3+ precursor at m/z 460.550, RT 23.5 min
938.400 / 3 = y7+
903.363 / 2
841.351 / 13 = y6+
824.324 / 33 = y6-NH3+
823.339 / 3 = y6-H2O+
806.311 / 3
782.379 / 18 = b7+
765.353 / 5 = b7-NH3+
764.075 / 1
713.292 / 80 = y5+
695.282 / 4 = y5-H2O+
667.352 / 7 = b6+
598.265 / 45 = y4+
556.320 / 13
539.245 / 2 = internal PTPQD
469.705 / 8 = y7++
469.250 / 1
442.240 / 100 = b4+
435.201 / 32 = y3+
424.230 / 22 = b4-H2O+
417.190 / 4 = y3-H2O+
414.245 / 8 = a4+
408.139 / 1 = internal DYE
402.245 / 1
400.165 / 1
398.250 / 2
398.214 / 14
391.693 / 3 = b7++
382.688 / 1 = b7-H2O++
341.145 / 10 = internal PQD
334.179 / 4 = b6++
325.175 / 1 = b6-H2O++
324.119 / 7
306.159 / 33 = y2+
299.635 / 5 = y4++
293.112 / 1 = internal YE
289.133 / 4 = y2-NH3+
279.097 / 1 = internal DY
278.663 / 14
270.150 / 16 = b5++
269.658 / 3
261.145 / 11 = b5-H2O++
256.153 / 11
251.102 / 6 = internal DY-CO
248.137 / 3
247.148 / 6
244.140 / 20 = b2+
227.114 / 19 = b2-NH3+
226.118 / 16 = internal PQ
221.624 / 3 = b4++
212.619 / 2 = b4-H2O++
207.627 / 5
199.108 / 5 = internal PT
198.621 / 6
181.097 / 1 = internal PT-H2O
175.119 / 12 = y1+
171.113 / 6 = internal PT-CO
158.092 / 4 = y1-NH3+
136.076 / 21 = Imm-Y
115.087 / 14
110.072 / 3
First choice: SRPTPQDYEMR (confident, 99%)
Elemental formula: C57H90N18O20S | Calculated monoisotopic mass: 1378.6299 Da | Matched intensity: 84% | Bonds covered: 8 of 10 | From protein: Chromodomain-helicase-DNA-binding protein 8 (CHD8, Q9HCK8) | Position in protein: 2034-2044 | Stretches of unproven order: S1-R2, P3-T4

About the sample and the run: The sample is from Homo sapiens. Peptides were produced with trypsin as the protease. Fragmentation technique: HCD.